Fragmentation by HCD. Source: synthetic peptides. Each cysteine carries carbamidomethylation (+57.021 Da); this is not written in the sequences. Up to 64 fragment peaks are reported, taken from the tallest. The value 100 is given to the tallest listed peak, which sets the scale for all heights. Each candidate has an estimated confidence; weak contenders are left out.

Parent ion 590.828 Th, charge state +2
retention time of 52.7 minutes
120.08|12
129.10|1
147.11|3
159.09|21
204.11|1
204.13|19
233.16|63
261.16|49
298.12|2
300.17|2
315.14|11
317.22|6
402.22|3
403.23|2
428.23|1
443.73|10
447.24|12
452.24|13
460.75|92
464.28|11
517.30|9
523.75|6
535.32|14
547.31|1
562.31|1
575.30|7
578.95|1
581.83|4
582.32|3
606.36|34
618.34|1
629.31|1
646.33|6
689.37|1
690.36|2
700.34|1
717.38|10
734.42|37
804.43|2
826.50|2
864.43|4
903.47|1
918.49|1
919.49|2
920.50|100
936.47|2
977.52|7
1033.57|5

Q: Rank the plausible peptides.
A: FLWQAAFIGK (secure, 99%)

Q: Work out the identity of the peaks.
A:
* 120.08 = imm. F
* 129.10 = y(1)-H2O
* 147.11 = y(1)
* 159.09 = imm. W
* 204.13 = y(2)
* 233.16 = a(2)
* 261.16 = b(2)
* 300.17 = int. LW
* 315.14 = int. WQ
* 317.22 = y(3)
* 403.23 = int. AAFI
* 447.24 = b(3)
* 452.24 = y(8)-NH3^2
* 460.75 = y(8)^2
* 464.28 = y(4)
* 517.30 = y(9)^2
* 535.32 = y(5)
* 575.30 = b(4)
* 581.83 = precursor-H2O^2
* 582.32 = precursor-NH3^2
* 606.36 = y(6)
* 618.34 = a(5)
* 646.33 = b(5)
* 700.34 = b(6)-NH3
* 734.42 = y(7)
* 864.43 = b(7)
* 903.47 = y(8)-NH3
* 920.50 = y(8)
* 977.52 = b(8)
* 1033.57 = y(9)

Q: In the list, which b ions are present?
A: b2, b3, b4, b5, b7 and b8.

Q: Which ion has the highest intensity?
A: The peak at m/z 920.50 is assigned to y(8), which represents the last 8 residues (WQAAFIGK), charge 1+.